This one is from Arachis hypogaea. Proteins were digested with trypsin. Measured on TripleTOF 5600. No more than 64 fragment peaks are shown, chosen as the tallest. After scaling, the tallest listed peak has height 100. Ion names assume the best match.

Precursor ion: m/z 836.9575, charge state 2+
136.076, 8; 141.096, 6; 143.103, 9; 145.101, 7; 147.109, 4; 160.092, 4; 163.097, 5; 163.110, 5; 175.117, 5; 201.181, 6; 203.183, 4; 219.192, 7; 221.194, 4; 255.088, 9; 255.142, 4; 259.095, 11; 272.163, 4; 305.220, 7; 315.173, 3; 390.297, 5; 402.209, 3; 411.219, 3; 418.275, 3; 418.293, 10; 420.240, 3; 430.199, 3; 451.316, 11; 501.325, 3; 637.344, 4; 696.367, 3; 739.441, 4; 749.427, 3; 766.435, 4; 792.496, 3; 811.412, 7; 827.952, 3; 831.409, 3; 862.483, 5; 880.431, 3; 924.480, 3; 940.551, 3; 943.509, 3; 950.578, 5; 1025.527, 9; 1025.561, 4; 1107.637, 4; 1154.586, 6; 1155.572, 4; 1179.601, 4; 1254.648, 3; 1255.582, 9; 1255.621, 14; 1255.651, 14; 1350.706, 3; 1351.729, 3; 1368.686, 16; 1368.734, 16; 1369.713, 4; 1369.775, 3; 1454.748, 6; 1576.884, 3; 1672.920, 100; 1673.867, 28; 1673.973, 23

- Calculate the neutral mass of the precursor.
  (m/z − 1.00728) × 2 = 1671.900 Da.

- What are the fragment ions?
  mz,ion
175.117,y1 +R
637.344,y5
811.412,y7 +SS
924.480,y8 +I
1025.527,y9 +T
1154.586,y10 +E
1255.621,y11 +T
418.293,b1 +[+304.2054]-L
749.427,b4 +TET
1107.637,b8
255.142,y2-17
402.209,y3-17
501.325,b2-18
390.297,a1
827.952,precursor-18(2+)

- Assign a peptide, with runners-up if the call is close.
  [+304.2054]-LTETISSAFFPR (prob. 99%)

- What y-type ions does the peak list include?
  y1, y5, y7, y8, y9, y10 and y11.

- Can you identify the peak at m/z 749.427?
  m/z 749.427, ion b4, the first 4 residues (LTET), charge 1+.

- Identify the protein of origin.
  acylaminoacyl-peptidase (Ahy_B02g060597, A0A445AJ02), residues 310 to 321.